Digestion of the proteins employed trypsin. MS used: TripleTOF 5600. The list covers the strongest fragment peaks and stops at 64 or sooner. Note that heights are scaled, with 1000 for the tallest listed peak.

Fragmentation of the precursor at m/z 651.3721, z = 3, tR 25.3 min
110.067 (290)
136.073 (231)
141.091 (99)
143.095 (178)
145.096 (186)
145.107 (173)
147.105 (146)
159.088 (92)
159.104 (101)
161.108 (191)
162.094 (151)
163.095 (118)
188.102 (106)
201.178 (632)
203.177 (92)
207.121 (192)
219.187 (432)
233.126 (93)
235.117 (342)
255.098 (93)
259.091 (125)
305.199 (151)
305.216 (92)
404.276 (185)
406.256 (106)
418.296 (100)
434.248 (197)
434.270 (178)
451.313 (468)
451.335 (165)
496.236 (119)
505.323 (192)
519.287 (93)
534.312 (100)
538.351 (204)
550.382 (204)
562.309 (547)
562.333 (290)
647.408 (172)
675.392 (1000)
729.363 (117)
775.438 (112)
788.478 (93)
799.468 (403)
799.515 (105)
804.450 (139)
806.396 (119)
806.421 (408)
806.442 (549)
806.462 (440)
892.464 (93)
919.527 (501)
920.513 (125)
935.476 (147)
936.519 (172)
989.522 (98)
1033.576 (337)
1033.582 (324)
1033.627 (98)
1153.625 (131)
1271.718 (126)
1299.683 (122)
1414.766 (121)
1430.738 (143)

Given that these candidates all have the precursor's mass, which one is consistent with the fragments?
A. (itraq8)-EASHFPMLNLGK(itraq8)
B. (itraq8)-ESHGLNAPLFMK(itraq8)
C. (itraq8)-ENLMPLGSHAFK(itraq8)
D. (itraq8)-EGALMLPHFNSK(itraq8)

Candidate D: (itraq8)-EGALMLPHFNSK(itraq8). How many b and y ions match? 2 for A, 2 for B, 2 for C and 12 for D.

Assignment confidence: confident, 99%
Assigned peaks: {"a_1": 406.256, "b_1": 434.248, "y_1": 451.313, "a_3": 534.312, "y_2": 538.351, "b_3": 562.309, "b_4": 675.392, "y_4": 799.468, "b_5": 806.442, "b_6": 919.527, "y_5": 936.519, "y_6": 1033.576, "b_8": 1153.625, "b_10": 1414.766}